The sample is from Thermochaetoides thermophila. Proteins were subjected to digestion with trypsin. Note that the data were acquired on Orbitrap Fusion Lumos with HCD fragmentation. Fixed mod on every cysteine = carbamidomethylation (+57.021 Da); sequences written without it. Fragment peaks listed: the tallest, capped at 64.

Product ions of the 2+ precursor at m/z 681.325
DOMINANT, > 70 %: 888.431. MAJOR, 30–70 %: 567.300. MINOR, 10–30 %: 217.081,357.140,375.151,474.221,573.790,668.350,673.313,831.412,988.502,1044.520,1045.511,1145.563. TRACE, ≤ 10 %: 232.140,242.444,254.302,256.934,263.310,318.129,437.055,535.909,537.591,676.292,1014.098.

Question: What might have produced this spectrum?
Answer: TDTGVGYTPHTGR (very strong)

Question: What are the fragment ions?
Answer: 888.431 y8 | 567.300 y5 | 375.151 b4 | 217.081 b2 | 668.350 y6 | 1044.520 y10 | 357.140 b4-H2O | 831.412 y7 | 474.221 b5 | 1145.563 y11 | 318.129 b3 | 676.292 b7-H2O | 232.140 y2

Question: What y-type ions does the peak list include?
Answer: y2, y5, y6, y7, y8, y10 and y11.

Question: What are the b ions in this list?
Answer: b2, b3, b4 and b5.